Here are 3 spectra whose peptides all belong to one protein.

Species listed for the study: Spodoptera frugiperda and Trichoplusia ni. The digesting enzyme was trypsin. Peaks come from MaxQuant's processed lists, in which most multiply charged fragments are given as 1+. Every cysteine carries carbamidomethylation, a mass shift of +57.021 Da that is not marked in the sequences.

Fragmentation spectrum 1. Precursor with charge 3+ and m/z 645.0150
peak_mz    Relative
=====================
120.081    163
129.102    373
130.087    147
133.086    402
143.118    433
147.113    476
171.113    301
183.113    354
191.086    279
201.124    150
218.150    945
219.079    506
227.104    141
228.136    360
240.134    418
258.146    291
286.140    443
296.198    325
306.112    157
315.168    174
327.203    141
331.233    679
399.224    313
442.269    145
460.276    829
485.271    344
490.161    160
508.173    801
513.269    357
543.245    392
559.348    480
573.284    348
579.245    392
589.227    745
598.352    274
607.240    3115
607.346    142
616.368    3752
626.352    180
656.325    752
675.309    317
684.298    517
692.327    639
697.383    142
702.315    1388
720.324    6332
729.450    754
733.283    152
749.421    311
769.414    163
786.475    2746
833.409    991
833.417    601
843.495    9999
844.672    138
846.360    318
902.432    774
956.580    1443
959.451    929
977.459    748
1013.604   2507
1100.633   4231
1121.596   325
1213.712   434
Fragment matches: y(1) 147.11, y(2) 218.15, y(3) 331.23, y(4) 460.28, y(5) 559.35, y(6) 616.37, y(7) 729.45, y(8) 786.48, y(9) 843.50, y(10) 956.58, y(11) 1013.60, y(12) 1100.63, y(13) 1213.71, b(2) 219.08, b(3) 306.11, b(5) 508.17, b(6) 607.24, b(7) 720.32, b(8) 833.41, b(10) 977.46, y(1)-H2O 129.10, y(1)-NH3 130.09, y(2)-NH3 201.12, y(4)-H2O 442.27, y(6)-H2O 598.35, b(5)-H2O 490.16, b(6)-CH4SO 543.25, b(6)-H2O 589.23, b(7)-CH4SO 656.33, b(7)-H2O 702.32, b(8)-CH4SO 769.41, b(9)-H2O 902.43, b(10)-H2O 959.45, a(2) 191.09, a(6) 579.25, a(7) 692.33, internal-GL-CO 143.12, internal-GL 171.11, internal-GLG 228.14, internal-ISG-H2O 240.13, internal-ISG 258.15, internal-GVE 286.14, internal-SGLG 315.17, internal-GLGV 327.20, internal-LGVE 399.22
Sequences that fit:
* M[+15.9949]ASSDVLISGLGGLGVEIAK (confidence 99%)

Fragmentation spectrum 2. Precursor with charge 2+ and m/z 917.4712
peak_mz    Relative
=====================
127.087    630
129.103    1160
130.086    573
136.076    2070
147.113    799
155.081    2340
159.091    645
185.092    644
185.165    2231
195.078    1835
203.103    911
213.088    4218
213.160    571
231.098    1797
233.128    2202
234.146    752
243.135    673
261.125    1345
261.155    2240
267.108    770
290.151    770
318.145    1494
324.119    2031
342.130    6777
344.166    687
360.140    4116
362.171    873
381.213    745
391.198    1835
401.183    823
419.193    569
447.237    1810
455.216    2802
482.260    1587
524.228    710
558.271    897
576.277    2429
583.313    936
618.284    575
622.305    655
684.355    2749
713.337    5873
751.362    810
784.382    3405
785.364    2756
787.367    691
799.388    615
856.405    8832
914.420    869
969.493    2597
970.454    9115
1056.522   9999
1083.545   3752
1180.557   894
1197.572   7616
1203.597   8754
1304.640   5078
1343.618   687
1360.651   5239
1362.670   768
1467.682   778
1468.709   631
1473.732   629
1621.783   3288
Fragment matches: y(1) 147.11, y(2) 234.15, y(3) 381.21, y(4) 482.26, y(5) 583.31, y(6) 684.36, y(7) 799.39, y(8) 856.41, y(9) 969.49, y(10) 1056.52, y(11) 1203.60, y(12) 1304.64, y(13) 1467.68, y(15) 1621.78, b(2) 213.16, y(1)-H2O 129.10, y(1)-NH3 130.09, a(2) 185.17, internal-GPY 318.15, internal-PYT 362.17, internal-GPYT 419.19, Y immonium 136.08
Sequences that fit:
* VLGPYTFSIGDTTTFSK (confidence 99%)

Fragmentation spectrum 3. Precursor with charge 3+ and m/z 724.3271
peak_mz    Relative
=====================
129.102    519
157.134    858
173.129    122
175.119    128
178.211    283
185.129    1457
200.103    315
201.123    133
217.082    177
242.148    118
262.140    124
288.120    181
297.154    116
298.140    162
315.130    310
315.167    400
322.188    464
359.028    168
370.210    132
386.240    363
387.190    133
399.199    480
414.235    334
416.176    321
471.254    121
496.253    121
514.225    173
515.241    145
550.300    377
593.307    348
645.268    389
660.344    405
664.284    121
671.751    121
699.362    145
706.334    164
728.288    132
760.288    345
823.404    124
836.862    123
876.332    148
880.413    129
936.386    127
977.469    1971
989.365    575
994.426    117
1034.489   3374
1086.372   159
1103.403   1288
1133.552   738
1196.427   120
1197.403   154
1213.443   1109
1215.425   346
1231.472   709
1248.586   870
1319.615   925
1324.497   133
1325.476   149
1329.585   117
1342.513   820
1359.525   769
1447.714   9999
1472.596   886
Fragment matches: y(2) 262.14, y(3) 399.20, y(3)++ 200.10, y(4) 514.23, y(5) 645.27, y(6) 760.29, y(8) 989.37, y(9) 1103.40, y(10) 1231.47, y(11) 1359.53, y(12) 1472.60, b(2) 185.13, b(7) 699.36, y(1)-H2O 129.10, y(9)-NH3 1086.37, y(10)-H2O 1213.44, y(11)-NH3 1342.51, y(11)-NH3++ 671.75, y(12)-NH3++ 728.29, a(2) 157.13, internal-TDA 288.12, internal-DAQ 315.13, internal-QLQ 370.21, internal-AVTD 387.19, internal-TDAQ 416.18
Sequences that fit:
* IAVTDAQLQQNNDDMDHDK (confidence 99%)

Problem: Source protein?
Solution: E1 ubiquitin-activating enzyme (LOC113501820, A0A7E5WEQ8, Trichoplusia ni).

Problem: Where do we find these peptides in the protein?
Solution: MASSDVLISGLGGLGVEIAK (63-82), VLGPYTFSIGDTTTFSK (262-278), IAVTDAQLQQNNDDMDHDK (795-813).

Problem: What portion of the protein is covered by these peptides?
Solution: In residues: 56 of 1049, or 5%.